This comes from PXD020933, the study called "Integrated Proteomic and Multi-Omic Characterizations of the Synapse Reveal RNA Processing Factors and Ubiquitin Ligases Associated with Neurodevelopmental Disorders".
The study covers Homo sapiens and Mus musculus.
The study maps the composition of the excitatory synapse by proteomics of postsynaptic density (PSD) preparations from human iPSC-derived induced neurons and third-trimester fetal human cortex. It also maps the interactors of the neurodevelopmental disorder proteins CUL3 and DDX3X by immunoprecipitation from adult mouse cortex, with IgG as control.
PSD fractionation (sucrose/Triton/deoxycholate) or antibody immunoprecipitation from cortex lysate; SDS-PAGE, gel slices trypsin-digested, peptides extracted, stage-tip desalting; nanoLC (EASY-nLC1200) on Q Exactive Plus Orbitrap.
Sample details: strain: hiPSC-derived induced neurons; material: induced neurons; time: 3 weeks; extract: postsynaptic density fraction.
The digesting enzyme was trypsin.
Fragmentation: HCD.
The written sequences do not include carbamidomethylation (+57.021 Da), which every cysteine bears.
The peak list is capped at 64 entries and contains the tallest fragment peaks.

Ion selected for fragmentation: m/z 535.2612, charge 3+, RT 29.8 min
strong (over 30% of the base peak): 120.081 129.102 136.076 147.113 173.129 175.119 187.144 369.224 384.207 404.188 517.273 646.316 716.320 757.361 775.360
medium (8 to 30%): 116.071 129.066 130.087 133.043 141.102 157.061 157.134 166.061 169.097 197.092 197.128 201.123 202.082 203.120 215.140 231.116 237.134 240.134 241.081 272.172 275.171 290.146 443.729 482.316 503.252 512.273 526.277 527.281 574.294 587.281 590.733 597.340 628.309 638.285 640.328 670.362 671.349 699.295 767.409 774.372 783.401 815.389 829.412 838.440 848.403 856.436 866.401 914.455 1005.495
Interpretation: SNEKQELQELNDR with an M+1 precursor
Conf.: 0.80
Lower-ranked matches: SNEKQELQ(+0.98)ELNDR 0.10
The 1 Da shift has two readings: isotope or deamidation.
Precursor neutral mass: 1602.762 Da (M+1 peak)
Identified fragments (top candidate): y1 = 175.119, y2 = 290.146, y3 = 404.188, y4 = 517.273, y5 = 646.316, y6 = 774.372, b2 = 202.082, b5 = 587.281, b6 = 716.320, b7 = 829.412, y5-H2O = 628.309, b6-NH3 = 699.295